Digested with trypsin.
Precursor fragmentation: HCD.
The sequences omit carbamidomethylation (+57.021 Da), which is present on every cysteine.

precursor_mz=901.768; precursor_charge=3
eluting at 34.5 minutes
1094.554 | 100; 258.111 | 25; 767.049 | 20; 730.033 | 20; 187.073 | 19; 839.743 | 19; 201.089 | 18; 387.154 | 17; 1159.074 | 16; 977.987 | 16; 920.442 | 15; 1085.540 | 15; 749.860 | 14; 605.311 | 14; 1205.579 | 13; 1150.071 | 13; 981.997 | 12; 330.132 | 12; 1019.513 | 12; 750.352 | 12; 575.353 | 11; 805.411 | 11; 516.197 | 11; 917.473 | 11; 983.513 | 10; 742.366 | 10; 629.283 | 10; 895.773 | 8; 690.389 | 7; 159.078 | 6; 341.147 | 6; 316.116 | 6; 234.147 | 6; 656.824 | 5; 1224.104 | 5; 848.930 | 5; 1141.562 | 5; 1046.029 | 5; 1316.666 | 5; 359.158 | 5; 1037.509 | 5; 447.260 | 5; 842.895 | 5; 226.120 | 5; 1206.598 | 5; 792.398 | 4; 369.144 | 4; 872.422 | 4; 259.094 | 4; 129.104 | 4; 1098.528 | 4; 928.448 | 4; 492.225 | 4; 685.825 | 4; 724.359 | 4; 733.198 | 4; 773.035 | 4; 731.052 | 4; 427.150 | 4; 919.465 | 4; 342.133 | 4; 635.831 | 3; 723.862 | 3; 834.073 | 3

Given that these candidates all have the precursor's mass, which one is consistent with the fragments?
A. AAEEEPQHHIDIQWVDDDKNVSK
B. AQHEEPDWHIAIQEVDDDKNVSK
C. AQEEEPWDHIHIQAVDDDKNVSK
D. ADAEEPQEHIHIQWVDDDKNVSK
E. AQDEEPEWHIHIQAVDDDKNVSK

Answer: D

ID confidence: firm, 99%
Explained peaks:
y18++	1094.554
b3	258.111
b2	187.073
y21+++	839.743
int(AE)	201.089
b4	387.154
y19++	1159.074
y8	920.442
y18-H2O++	1085.540
b13++	749.860
int(PQEHI)	605.311
y10	1205.579
y19-H2O++	1150.071
y16++	981.997
int(AEE)	330.132
y9	1019.513
y5	575.353
y7	805.411
b5	516.197
y15++	917.473
int(PQEHIH)	742.366
b11++	629.283
precursor-H2O+++	895.773
y6	690.389
a2	159.078
int(DAE)	316.116
y2	234.147
y17++	1046.029
a4	359.158
y17-NH3++	1037.509
y4	447.260
b14++	842.895
int(PQ)	226.120
y13++	792.398
b4-H2O	369.144
int(EE)	259.094
y1-H2O	129.104
int(PQEH)	492.225
b12++	685.825
y12++ 13C	724.359
y12++	723.862